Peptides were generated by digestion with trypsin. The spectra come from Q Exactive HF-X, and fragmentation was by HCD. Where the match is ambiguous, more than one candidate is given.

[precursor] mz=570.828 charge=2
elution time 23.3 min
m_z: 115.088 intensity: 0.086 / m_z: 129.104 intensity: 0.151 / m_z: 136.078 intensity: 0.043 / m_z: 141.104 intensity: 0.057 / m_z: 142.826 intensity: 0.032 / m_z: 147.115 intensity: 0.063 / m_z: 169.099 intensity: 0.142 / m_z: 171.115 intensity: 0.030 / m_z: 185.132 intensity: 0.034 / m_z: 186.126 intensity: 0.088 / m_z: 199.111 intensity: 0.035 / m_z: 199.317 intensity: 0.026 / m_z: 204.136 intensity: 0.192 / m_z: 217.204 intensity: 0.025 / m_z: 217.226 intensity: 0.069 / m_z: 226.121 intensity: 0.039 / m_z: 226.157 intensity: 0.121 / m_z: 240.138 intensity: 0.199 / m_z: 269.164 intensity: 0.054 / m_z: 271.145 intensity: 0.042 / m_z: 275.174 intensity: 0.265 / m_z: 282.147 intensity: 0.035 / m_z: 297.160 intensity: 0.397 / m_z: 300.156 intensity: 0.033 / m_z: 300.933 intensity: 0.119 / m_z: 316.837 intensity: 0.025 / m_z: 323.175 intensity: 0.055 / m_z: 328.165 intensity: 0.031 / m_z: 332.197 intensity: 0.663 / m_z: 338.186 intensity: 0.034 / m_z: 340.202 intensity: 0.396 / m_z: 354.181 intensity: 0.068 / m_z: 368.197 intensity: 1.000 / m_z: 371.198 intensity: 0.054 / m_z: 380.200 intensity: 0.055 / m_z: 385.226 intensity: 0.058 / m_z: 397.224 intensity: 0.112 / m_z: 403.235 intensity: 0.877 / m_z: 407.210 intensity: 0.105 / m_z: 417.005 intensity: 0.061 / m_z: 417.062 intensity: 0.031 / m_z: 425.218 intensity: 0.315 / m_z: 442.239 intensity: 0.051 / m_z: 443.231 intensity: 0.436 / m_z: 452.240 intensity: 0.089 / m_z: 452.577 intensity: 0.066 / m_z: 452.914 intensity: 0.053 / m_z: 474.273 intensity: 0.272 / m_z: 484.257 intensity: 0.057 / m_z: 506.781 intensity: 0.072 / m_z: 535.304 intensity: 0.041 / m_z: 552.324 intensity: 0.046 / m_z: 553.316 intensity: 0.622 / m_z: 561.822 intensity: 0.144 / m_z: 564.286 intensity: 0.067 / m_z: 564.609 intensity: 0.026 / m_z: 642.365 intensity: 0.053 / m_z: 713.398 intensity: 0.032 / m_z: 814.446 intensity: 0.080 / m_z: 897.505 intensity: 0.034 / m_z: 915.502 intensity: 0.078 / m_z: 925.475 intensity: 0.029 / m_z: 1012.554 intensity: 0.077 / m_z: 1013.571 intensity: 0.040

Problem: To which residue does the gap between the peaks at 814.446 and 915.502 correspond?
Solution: The difference is 101.056, which corresponds to threonine (T), residue mass 101.048.

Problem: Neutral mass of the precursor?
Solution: It is 1139.641 Da, since (m/z − 1.00728) × 2 gives that value.

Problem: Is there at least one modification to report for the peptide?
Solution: None to report.

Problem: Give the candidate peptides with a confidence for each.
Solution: KPTTAAPAAGAGK, probability 0.99

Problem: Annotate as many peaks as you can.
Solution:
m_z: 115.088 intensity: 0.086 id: unassigned / m_z: 129.104 intensity: 0.151 id: y_1-H2O / m_z: 136.078 intensity: 0.043 id: unassigned / m_z: 141.104 intensity: 0.057 id: unassigned / m_z: 142.826 intensity: 0.032 id: unassigned / m_z: 147.115 intensity: 0.063 id: y_1 / m_z: 169.099 intensity: 0.142 id: unassigned / m_z: 171.115 intensity: 0.030 id: unassigned / m_z: 185.132 intensity: 0.034 id: unassigned / m_z: 186.126 intensity: 0.088 id: y_2-H2O / m_z: 199.111 intensity: 0.035 id: unassigned / m_z: 199.317 intensity: 0.026 id: unassigned / m_z: 204.136 intensity: 0.192 id: y_2 / m_z: 217.204 intensity: 0.025 id: unassigned / m_z: 217.226 intensity: 0.069 id: unassigned / m_z: 226.121 intensity: 0.039 id: unassigned / m_z: 226.157 intensity: 0.121 id: b_2 / m_z: 240.138 intensity: 0.199 id: internal AAP / m_z: 269.164 intensity: 0.054 id: unassigned / m_z: 271.145 intensity: 0.042 id: internal AAGA / m_z: 275.174 intensity: 0.265 id: y_3 / m_z: 282.147 intensity: 0.035 id: unassigned / m_z: 297.160 intensity: 0.397 id: internal PAAG / m_z: 300.156 intensity: 0.033 id: unassigned / m_z: 300.933 intensity: 0.119 id: unassigned / m_z: 316.837 intensity: 0.025 id: unassigned / m_z: 323.175 intensity: 0.055 id: unassigned / m_z: 328.165 intensity: 0.031 id: unassigned / m_z: 332.197 intensity: 0.663 id: y_4 / m_z: 338.186 intensity: 0.034 id: unassigned / m_z: 340.202 intensity: 0.396 id: unassigned / m_z: 354.181 intensity: 0.068 id: unassigned / m_z: 368.197 intensity: 1.000 id: internal PAAGA / m_z: 371.198 intensity: 0.054 id: internal PTTA / m_z: 380.200 intensity: 0.055 id: unassigned / m_z: 385.226 intensity: 0.058 id: unassigned / m_z: 397.224 intensity: 0.112 id: unassigned / m_z: 403.235 intensity: 0.877 id: y_5 / m_z: 407.210 intensity: 0.105 id: unassigned / m_z: 417.005 intensity: 0.061 id: unassigned / m_z: 417.062 intensity: 0.031 id: unassigned / m_z: 425.218 intensity: 0.315 id: internal PAAGAG / m_z: 442.239 intensity: 0.051 id: internal PTTAA / m_z: 443.231 intensity: 0.436 id: unassigned / m_z: 452.240 intensity: 0.089 id: unassigned / m_z: 452.577 intensity: 0.066 id: unassigned / m_z: 452.914 intensity: 0.053 id: unassigned / m_z: 474.273 intensity: 0.272 id: y_6 / m_z: 484.257 intensity: 0.057 id: unassigned / m_z: 506.781 intensity: 0.072 id: y_12(2+) / m_z: 535.304 intensity: 0.041 id: unassigned / m_z: 552.324 intensity: 0.046 id: b_6-H2O / m_z: 553.316 intensity: 0.622 id: unassigned / m_z: 561.822 intensity: 0.144 id: prec-H2O(2+) / m_z: 564.286 intensity: 0.067 id: unassigned / m_z: 564.609 intensity: 0.026 id: unassigned / m_z: 642.365 intensity: 0.053 id: y_8 / m_z: 713.398 intensity: 0.032 id: y_9 / m_z: 814.446 intensity: 0.080 id: y_10 / m_z: 897.505 intensity: 0.034 id: unassigned / m_z: 915.502 intensity: 0.078 id: y_11 / m_z: 925.475 intensity: 0.029 id: unassigned / m_z: 1012.554 intensity: 0.077 id: y_12 / m_z: 1013.571 intensity: 0.040 id: unassigned